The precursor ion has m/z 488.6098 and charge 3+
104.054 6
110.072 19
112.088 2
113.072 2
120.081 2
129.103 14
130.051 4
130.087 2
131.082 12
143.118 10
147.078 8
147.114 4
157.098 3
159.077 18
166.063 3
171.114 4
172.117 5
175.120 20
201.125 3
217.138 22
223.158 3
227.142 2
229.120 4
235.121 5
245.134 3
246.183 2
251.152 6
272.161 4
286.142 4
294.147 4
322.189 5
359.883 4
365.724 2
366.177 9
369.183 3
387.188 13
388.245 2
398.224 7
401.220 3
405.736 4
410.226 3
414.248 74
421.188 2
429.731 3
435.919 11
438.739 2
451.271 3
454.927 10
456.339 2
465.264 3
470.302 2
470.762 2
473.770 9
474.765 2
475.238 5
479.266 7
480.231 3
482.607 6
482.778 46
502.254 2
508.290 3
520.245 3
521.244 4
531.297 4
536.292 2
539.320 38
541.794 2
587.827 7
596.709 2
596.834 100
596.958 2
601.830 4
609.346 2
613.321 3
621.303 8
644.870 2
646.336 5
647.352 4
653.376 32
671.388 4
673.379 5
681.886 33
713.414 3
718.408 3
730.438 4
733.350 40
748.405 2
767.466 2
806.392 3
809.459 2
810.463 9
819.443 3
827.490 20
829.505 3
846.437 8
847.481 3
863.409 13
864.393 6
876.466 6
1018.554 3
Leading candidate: TGIDIHPGATIGRR [99%]
Modified residues: none
Theoretical neutral mass: 1462.8005 Da
Matched intensity: 67%
Cleavages seen: 9 of 13
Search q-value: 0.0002
Neutral mass: 1462.808 Da
Fragment assignments:
m/z 110.072: Imm-H
m/z 112.088: Imm-R-NH3
m/z 131.082: a2
m/z 143.118: internal GI-CO
m/z 159.077: b2
m/z 171.114: internal GI
m/z 175.120: y1
m/z 201.125: internal ID-CO
m/z 223.158: internal IH-CO
m/z 229.120: internal ID
m/z 235.121: internal HP
m/z 251.152: internal IH
m/z 272.161: b3
m/z 286.142: internal GID
m/z 365.724: y7^2+
m/z 366.177: internal DIH
m/z 369.183: b4-H2O
m/z 387.188: b4
m/z 388.245: y3
m/z 398.224: y11^3+
m/z 405.736: y8-NH3^2+
m/z 414.248: y8^2+
m/z 435.919: y12^3+
m/z 454.927: y13^3+
m/z 473.770: y9-H2O^2+
m/z 479.266: internal IDIH
m/z 482.607: prec-H2O^3+
m/z 482.778: y9^2+
m/z 539.320: y10^2+
m/z 587.827: y11-H2O^2+
m/z 596.834: y11^2+
m/z 653.376: y12^2+
m/z 673.379: y13-NH3^2+
m/z 681.886: y13^2+
m/z 713.414: y7-NH3
m/z 730.438: y7
m/z 810.463: y8-NH3
m/z 827.490: y8

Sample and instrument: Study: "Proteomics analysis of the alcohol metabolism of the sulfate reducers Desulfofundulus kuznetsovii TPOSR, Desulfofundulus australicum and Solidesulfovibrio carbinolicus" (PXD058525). Sample conditions: material: cells; genotype: wild type; treatment: electron donor: ethanol; dose: 20 mM; medium: sulfate basal medium with cobalt and vitamin B12; time: mid-exponential phase. Proteins were cut into peptides with trypsin. Instrument used: Orbitrap Exploris 480. Fragmentation used: HCD.